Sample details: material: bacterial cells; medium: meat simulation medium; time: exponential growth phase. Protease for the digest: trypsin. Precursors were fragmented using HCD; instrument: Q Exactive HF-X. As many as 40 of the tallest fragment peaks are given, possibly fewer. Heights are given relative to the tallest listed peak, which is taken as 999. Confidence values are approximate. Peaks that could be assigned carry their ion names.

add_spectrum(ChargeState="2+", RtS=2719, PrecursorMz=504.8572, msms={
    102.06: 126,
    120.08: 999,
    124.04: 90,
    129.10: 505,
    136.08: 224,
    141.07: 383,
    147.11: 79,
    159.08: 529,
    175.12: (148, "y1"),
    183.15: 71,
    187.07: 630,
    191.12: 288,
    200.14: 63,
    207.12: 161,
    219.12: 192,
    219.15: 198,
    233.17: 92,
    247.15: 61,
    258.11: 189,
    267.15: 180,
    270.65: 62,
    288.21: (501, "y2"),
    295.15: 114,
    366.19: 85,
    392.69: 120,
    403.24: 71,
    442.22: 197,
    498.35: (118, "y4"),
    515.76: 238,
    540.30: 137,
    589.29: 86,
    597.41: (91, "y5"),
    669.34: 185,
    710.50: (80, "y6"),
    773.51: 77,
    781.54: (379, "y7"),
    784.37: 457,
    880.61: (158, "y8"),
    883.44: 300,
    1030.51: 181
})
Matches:
#1 KVAIVPILR, almost certain
PTMs: none
Theoretical neutral mass: 1007.6855 Da
Bonds covered: 7 of 8
Measured neutral mass: 1007.700 Da
Residues the ladder does not order: P6-I7